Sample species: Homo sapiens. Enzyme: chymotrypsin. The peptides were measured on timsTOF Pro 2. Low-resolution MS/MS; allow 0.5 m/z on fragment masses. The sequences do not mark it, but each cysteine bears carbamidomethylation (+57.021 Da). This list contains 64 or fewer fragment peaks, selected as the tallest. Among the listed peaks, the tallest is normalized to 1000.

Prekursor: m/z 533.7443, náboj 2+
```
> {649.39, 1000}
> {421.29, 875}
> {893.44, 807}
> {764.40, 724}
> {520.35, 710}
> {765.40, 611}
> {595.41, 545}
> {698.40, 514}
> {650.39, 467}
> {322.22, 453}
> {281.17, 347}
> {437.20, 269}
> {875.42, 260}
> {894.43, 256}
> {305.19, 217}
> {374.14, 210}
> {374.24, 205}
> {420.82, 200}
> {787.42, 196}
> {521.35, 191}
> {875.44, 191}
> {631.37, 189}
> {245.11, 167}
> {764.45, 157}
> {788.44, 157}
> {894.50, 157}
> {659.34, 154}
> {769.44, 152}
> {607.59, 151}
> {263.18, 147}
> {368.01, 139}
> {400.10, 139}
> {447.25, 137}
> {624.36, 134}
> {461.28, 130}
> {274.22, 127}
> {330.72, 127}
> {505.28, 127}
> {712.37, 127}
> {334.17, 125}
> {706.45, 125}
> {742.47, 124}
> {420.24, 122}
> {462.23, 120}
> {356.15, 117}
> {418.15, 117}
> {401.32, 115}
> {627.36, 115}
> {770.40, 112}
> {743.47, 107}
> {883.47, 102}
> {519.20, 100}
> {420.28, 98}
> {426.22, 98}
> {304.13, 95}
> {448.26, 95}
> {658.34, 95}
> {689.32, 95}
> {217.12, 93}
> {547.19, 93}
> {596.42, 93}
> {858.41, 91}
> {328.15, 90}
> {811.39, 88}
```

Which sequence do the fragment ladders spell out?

The precursor appears at m/z 533.7443 with charge 2+; its neutral mass is 1065.474 Da.

Reading the y ions from the C-terminus, with water plus a proton (19.018) as the start:
y2 322.22: +303.20 = a gap consistent with F + R, or M(+15.99) + R
y3 421.29: +99.07 = V
y4 520.35: +99.06 = V
y5 649.39: +129.04 = E
y6 764.40: +115.01 = D
y7 893.44: +129.04 = E
Whole peptide (MH+) minus the last y ion: 173.04 = a gap of unknown composition

b fragments, read from the N-terminus, starting with one proton (1.007):
b 418.15: +417.14 = a gap of unknown composition
b 547.19: +129.04 = E

Putting the steps together: {173.04}EDEVV{303.20}. This is not a full sequence.

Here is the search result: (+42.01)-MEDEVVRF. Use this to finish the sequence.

(+42.01)-M accounts for the 173.04 gap (calc. 173.051).
RF accounts for the 303.20 gap (calc. 303.170).
The peptide's calculated mass is 1065.480 Da.

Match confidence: confident, 99%
Peak identities:
* 305.19 = y2-NH3
* 322.22 = y2
* 400.10 = b3-H2O
* 418.15 = b3
* 421.29 = y3
* 447.25 = y7^2
* 520.35 = y4
* 521.35 = y4+i
* 547.19 = b4
* 631.37 = y5-H2O
* 649.39 = y5
* 650.39 = y5+i
* 764.40 = y6
* 875.42 = y7-H2O
* 883.47 = b7-H2O
* 893.44 = y7
* 894.43 = y7+i